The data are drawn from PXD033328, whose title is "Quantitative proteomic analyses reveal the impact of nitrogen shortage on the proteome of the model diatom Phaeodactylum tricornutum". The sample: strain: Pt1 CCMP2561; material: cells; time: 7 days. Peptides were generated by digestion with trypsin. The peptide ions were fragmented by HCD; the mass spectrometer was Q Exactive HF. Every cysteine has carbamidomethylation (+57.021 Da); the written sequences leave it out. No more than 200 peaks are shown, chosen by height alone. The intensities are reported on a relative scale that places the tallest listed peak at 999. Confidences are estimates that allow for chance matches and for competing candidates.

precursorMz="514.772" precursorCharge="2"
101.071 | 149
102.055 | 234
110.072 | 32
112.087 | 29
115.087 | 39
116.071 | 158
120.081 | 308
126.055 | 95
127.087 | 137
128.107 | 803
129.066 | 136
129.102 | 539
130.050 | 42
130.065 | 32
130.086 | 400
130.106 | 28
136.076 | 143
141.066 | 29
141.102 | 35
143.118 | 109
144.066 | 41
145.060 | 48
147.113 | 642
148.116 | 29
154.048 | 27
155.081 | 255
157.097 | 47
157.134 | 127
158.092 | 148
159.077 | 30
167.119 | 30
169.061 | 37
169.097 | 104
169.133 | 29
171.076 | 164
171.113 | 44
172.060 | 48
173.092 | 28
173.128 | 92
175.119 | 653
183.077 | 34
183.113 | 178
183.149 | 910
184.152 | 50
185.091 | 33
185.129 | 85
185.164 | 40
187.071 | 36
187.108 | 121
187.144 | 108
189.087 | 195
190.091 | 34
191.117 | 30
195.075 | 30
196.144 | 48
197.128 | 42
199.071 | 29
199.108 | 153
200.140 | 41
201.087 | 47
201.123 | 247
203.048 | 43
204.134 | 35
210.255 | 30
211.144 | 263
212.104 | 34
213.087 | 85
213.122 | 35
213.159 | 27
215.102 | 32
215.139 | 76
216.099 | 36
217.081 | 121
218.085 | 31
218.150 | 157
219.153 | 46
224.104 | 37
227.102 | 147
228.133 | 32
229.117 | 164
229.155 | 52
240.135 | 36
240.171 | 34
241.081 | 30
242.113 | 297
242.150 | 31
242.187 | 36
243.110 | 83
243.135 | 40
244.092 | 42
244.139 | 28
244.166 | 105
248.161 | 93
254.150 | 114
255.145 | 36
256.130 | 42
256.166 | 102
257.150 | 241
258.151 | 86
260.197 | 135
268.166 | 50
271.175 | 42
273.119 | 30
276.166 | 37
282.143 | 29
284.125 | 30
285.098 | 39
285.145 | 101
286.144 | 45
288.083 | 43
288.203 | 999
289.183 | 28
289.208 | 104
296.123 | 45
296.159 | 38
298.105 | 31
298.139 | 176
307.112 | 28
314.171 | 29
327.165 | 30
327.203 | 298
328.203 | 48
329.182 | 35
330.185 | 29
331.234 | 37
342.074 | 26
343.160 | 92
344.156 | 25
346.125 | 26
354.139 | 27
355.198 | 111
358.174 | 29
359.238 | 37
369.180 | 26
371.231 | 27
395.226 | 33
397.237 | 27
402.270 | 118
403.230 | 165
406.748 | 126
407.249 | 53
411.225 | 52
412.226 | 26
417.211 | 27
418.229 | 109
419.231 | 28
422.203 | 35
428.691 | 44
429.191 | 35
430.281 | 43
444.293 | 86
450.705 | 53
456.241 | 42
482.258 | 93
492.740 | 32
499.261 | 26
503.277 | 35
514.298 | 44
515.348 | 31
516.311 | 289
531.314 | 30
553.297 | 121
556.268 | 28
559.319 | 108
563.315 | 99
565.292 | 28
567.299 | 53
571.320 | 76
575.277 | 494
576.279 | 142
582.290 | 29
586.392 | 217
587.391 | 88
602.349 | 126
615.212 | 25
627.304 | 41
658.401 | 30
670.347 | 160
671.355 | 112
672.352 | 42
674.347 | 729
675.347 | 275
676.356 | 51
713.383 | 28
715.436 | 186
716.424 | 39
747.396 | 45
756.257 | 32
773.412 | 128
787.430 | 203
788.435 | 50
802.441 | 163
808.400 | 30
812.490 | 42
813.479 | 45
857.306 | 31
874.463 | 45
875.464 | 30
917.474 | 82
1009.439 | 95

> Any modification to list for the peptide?
No, there is none to report.

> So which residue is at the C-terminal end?
R, that is, arginine.

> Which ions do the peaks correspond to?
y2 288.20
y6 674.35
y1 175.12
y5 575.28
a4 327.20
b3 242.11
y6 M+1 675.35
y7 787.43
y3 403.23
y1-NH3 158.09
y5 M+1 576.28
b4 355.20
y2 M+1 289.21
internal PIVGD 482.26
y6 M+2 676.36
internal GPI 268.17
y7 M+1 788.44
b2 145.06
internal GDD 288.08
y2-NH3 271.18
b3-H2O 224.10
immonium R-NH3 112.09

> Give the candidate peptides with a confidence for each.
SGPIVGDDLR - 99%

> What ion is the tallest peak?
Peak m/z 288.203 -> y2: the last 2 residues (LR), charge 1+.

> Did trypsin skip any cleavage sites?
There are none.

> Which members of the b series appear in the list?
b2, b3 and b4.

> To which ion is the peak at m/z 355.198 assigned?
The identity of the m/z 355.198 peak is b4: the first 4 residues (SGPI), charge 1+.